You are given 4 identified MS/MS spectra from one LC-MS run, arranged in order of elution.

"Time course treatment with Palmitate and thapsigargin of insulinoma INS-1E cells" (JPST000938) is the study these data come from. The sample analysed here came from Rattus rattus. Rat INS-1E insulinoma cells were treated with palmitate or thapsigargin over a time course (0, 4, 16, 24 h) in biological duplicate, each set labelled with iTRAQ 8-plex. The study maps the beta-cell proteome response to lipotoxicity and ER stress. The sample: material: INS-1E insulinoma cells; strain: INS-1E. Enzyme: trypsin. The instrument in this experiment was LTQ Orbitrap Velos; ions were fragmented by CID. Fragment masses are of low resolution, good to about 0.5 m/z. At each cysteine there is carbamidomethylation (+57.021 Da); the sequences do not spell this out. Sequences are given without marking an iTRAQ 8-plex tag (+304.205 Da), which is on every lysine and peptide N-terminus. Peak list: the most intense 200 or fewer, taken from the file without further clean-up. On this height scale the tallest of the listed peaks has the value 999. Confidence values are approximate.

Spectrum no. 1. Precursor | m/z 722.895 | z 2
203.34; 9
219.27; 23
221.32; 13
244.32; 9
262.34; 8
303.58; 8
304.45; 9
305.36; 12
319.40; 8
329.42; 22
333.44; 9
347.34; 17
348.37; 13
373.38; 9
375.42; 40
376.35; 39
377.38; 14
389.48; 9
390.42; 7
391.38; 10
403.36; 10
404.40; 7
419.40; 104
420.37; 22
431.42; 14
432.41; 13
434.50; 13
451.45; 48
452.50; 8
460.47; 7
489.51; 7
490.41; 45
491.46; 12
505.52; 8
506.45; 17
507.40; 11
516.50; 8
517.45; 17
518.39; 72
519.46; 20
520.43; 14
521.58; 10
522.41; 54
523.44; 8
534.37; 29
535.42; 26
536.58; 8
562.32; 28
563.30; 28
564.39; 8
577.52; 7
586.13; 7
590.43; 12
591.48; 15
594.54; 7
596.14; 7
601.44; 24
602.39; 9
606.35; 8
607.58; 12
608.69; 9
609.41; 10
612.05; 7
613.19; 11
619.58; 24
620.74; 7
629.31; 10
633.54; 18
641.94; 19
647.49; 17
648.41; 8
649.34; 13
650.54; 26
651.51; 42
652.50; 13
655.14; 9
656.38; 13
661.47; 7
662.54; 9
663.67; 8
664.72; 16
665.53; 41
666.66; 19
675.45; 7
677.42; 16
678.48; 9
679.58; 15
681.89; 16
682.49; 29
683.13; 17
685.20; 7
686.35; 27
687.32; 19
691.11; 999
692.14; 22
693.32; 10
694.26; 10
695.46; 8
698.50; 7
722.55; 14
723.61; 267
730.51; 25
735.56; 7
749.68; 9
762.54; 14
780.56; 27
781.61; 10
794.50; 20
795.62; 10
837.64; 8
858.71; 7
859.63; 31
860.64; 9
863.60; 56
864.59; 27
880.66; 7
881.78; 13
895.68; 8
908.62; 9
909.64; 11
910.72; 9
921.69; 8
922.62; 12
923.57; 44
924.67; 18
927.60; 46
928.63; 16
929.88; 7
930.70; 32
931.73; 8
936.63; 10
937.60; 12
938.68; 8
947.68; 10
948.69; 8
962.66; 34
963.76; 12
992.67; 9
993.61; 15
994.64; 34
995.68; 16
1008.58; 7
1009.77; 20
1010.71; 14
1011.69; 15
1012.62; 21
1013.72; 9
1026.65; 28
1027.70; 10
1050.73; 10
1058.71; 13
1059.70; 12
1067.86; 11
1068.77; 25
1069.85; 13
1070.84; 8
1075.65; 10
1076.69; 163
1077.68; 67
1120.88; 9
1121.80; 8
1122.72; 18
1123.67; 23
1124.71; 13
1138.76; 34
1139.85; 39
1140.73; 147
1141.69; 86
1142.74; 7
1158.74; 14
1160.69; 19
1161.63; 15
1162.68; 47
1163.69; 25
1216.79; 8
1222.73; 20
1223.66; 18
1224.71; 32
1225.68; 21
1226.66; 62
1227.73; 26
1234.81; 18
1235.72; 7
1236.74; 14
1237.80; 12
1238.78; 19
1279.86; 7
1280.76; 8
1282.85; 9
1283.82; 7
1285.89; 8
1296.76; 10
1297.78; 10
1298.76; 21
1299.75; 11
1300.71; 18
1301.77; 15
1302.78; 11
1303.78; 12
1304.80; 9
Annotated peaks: 419.40: b(1), 420.37: b(1) iso1, 451.45: y(1), 452.50: y(1) iso1, 490.41: a(2), 518.39: b(2), 519.46: b(2) iso1, 522.41: y(2), 523.44: y(2) iso1, 651.51: y(3), 652.50: y(3) iso1, 665.53: b(3), 666.66: b(3) iso1, 780.56: y(4), 781.61: y(4) iso1, 794.50: b(4), 795.62: b(4) iso1, 923.57: b(5), 924.67: b(5) iso1, 927.60: y(5), 928.63: y(5) iso1, 994.64: b(6), 995.68: b(6) iso1, 1026.65: y(6), 1027.70: y(6) iso1
Top hit: NVM[Oxidation]EEAK
Match confidence: 90%
PTMs: oxidation on M3
Neutral mass: 1443.775 Da

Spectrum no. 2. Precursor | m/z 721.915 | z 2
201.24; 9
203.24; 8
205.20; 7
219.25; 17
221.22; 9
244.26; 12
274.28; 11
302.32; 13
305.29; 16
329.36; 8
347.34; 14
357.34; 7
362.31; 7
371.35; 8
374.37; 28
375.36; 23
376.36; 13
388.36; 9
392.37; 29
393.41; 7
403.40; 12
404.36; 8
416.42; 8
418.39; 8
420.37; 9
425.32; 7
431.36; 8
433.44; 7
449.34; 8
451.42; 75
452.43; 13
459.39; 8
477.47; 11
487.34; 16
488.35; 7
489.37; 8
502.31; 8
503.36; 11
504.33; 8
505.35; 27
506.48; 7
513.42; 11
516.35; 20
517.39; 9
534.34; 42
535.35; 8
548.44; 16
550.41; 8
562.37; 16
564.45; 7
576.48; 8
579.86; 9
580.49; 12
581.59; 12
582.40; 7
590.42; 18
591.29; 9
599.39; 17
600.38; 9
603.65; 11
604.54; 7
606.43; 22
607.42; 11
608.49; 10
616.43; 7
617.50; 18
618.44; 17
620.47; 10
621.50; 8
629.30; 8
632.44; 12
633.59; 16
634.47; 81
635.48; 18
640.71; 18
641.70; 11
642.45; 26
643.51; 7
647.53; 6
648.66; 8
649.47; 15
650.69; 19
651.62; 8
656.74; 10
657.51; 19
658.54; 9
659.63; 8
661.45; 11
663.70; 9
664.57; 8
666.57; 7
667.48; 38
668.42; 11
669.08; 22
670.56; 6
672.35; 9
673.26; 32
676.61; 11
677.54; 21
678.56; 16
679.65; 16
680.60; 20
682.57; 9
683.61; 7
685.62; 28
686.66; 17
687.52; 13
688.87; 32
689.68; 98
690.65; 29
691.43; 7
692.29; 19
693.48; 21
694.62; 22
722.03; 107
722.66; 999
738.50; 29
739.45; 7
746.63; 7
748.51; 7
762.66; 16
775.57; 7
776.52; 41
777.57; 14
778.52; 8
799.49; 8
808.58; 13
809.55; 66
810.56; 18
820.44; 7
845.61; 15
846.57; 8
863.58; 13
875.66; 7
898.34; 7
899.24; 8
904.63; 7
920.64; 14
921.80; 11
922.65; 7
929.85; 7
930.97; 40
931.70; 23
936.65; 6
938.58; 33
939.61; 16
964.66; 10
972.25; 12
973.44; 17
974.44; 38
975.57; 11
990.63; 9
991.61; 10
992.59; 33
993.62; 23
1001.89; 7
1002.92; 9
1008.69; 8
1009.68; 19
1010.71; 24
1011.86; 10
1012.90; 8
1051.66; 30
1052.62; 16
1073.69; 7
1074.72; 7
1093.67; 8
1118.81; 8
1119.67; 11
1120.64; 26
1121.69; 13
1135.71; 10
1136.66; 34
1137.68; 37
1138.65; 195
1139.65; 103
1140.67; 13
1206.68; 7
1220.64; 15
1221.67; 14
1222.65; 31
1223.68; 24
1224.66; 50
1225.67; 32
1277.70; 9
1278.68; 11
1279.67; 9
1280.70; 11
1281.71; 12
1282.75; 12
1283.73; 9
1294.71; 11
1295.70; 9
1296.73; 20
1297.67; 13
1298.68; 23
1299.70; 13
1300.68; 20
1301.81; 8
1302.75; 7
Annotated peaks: 392.37: b(1), 393.41: b(1) iso1, 451.42: y(1), 452.43: y(1) iso1, 477.47: a(2), 487.34: b(2)-18, 488.35: b(2)-18 iso1, 505.35: b(2), 506.48: b(2) iso1, 562.37: y(2)-18, 580.49: y(2), 606.43: a(3), 616.43: b(3)-18, 634.47: b(3), 635.48: b(3) iso1, 649.47: y(3)-18, 667.48: y(3), 668.42: y(3) iso1, 738.50: y(4), 739.45: y(4) iso1, 776.52: b(5), 777.57: b(5) iso1, 809.55: y(5), 810.56: y(5) iso1, 863.58: b(6), 938.58: y(6), 939.61: y(6) iso1, 992.59: b(7), 993.62: b(7) iso1, 1051.66: y(7), 1052.62: y(7) iso1
Top hit: SLEAASEK
Match confidence: 99%
PTMs: only the fixed ones
Neutral mass: 1441.815 Da

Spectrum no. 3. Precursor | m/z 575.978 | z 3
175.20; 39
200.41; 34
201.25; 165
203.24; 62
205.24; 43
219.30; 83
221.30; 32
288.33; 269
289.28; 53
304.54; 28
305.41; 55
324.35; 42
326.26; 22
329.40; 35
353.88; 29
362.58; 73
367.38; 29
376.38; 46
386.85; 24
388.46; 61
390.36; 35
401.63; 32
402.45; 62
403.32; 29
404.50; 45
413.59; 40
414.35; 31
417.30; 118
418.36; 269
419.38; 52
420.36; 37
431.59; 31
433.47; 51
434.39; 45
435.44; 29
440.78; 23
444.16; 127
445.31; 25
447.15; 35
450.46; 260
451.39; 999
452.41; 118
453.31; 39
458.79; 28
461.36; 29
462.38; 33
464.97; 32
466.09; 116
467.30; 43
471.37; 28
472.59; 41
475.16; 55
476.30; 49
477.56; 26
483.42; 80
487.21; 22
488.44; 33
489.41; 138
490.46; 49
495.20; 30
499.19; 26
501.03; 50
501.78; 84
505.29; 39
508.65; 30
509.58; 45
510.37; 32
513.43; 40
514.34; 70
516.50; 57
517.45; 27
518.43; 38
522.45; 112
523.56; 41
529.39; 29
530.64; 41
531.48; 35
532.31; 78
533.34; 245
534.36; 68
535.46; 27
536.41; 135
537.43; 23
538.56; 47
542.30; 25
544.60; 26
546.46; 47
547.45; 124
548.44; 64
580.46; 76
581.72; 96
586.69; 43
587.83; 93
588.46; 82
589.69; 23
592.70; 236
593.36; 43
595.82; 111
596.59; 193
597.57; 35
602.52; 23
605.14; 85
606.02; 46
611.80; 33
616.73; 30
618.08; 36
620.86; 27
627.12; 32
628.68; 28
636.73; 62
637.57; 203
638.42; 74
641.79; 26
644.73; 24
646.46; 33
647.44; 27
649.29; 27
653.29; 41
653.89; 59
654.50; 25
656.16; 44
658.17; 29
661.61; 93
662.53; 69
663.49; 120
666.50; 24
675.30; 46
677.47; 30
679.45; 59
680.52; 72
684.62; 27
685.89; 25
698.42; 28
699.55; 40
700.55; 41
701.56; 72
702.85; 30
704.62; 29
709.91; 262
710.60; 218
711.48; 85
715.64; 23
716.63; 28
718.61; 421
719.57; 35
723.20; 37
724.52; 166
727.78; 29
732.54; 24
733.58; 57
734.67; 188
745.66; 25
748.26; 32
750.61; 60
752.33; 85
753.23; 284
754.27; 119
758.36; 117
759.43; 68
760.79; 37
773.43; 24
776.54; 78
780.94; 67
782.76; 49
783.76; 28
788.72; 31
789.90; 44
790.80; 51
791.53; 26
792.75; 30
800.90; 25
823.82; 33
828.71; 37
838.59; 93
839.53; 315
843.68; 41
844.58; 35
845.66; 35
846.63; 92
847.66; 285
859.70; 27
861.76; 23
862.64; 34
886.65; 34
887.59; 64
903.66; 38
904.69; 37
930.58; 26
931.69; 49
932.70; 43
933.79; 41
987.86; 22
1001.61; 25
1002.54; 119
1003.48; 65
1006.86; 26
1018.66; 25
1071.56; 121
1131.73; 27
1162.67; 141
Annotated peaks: 451.39: y(1), 452.41: y(1) iso1, 501.78: b(5)^2, 547.45: b(2), 710.60: b(3), 711.48: b(3) iso1, 724.52: y(3), 839.53: b(4), 887.59: y(4), 1002.54: b(5), 1003.48: b(5) iso1, 1162.67: b(6) or y(6)-17
Top hit: ELYEYCIK
Match confidence: 98%
PTMs: only the fixed ones
Neutral mass: 1724.912 Da

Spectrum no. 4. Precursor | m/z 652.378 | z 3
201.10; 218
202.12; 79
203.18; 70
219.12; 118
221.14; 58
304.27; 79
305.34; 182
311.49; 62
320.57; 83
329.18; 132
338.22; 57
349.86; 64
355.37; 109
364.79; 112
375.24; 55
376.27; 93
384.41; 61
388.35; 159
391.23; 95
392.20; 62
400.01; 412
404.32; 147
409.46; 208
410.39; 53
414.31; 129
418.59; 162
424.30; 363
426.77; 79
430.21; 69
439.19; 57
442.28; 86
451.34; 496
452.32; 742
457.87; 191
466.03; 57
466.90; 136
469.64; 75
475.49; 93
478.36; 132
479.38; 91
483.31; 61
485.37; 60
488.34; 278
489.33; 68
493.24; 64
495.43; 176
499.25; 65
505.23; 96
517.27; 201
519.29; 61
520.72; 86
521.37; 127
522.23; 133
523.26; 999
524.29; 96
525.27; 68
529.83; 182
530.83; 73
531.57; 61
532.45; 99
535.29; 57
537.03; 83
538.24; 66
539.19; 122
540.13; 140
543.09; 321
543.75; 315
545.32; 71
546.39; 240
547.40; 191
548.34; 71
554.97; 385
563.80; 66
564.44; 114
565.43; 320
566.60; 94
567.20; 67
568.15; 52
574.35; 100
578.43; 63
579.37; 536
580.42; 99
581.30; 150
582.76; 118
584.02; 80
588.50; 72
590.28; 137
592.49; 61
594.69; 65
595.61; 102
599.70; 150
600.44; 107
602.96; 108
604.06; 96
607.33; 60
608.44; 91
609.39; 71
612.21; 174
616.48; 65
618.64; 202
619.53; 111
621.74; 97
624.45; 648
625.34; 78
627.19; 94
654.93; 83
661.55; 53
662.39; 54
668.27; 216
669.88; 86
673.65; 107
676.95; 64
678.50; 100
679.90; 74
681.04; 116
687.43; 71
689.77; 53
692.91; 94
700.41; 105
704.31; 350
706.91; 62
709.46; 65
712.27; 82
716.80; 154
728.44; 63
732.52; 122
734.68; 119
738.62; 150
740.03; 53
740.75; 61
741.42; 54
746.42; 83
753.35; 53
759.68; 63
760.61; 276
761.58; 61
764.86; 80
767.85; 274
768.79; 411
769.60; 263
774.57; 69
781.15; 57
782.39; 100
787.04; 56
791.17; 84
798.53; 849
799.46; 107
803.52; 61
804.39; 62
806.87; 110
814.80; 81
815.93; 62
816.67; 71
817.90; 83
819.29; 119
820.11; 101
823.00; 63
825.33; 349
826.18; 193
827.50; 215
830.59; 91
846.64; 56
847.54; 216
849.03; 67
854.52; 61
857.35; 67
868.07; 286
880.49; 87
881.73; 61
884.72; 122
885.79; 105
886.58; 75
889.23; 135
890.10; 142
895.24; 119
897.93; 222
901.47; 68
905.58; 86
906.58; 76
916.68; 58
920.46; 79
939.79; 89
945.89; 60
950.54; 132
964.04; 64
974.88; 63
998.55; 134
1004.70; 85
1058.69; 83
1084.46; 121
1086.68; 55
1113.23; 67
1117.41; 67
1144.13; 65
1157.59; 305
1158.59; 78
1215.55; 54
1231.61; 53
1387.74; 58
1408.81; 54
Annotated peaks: 375.24: y(3), 376.27: a(1), 400.01: y(7)^2, 404.32: b(1), 424.30: b(6)^2, 475.49: b(2), 488.34: y(4), 489.33: y(4) iso1, 529.83: b(8)^2, 554.97: y(10)^2, 574.35: b(3), 579.37: b(9)^2, 661.55: b(4), 732.52: b(5), 734.68: b(12)^2, 791.17: b(13)^2, 798.53: y(7), 799.46: y(7) iso1, 847.54: b(6), 1058.69: b(8), 1157.59: b(9), 1158.59: b(9) iso1
Top hit: VAVSADPNVPNVIVTR
Match confidence: 99%
PTMs: only the fixed ones
Neutral mass: 1954.112 Da